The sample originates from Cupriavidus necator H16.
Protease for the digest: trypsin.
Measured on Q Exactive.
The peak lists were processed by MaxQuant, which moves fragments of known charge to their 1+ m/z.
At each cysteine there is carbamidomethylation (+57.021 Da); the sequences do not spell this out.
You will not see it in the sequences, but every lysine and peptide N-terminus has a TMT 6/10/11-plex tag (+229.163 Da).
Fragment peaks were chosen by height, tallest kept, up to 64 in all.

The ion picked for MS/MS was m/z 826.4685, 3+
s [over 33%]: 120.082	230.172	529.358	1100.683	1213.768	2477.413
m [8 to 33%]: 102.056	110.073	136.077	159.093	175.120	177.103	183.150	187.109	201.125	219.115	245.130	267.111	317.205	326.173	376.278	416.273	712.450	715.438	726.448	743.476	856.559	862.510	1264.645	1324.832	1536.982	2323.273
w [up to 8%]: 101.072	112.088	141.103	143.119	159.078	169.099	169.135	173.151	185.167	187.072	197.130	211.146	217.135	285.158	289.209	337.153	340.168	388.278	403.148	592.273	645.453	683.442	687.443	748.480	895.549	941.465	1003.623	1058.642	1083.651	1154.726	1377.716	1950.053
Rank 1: SVLWFTGEDIPFIPNKR [high, 99%]
Elemental formula: C112[13C]8H183N25[15N]2O29; Mass error: -1.9 ppm; Matched intensity: 69%; Cleavages seen: 11 of 16; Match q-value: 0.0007; Protein match: Aconitate hydratase B (acnB, Q0K3Q9); Taxon: Cupriavidus necator; Order not shown by the fragments: T6-D9, P14-K16
Explained peaks: 1100.683 is y7, 230.172 is tag ion, 120.082 is imm F, 529.358 is b3, 2477.413 is precursor, 1213.768 is y8, 743.476 is y4, 1264.645 is b9, 715.438 is b4, 416.273 is b2, 175.120 is y1, 862.510 is b5, 159.093 is imm W, 317.205 is b1, 726.448 is y4-17, 245.130 is int(PF), 183.150 is int(IP-28), 102.056 is imm E, 326.173 is int(DIP), 856.559 is y5, 1377.716 is b10, 211.146 is int(IP), 403.148 is int(TGED), 217.135 is int(PF-28), 388.278 is a2, 187.072 is int(GE), 687.443 is a4, 1003.623 is y6, 159.078 is int(TG), 112.088 is imm R-17, 1083.651 is y7-17, 289.209 is a1